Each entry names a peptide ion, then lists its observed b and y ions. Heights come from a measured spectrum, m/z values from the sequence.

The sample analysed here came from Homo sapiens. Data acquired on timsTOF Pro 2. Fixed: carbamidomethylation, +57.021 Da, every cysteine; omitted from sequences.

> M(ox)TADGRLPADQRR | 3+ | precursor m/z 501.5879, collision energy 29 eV
230.143	100	y3^2
465.229	51	b9^2
534.805	52	y9^2
592.318	66	y10^2
627.837	30	y11^2
645.343	9	y5
761.361	41	b7
1044.478	30	b10

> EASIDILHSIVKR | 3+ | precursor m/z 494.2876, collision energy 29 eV
288.119	3	b3
370.232	28	y6^2
402.282	15	y3
426.774	20	y7^2
483.316	34	y8^2
515.366	14	y4
516.230	15	b5
540.830	100	y9^2
597.372	24	y10^2
602.398	31	y5
640.888	81	y11^2
676.406	23	y12^2
739.457	48	y6
852.541	16	y7
965.625	17	y8
966.489	18	b9
1080.652	7	y9

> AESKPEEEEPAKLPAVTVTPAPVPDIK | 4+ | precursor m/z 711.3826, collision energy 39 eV
370.221	47	y7^2
418.747	100	y8^2
472.277	57	y4
571.345	15	y5
668.398	40	y6
719.857	55	b13^2
739.435	57	y7
771.352	72	b7
836.488	48	y8
853.436	64	b16^2
937.535	27	y9
1029.437	39	b9
1036.604	36	y10
1438.706	50	b13

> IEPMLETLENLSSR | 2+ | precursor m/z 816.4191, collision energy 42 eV
471.227	100	b4
576.310	57	y5
584.311	66	b5
705.353	78	y6
818.437	68	y7
919.484	29	y8
1048.527	40	y9
1161.611	62	y10
1292.651	35	y11
1389.704	99	y12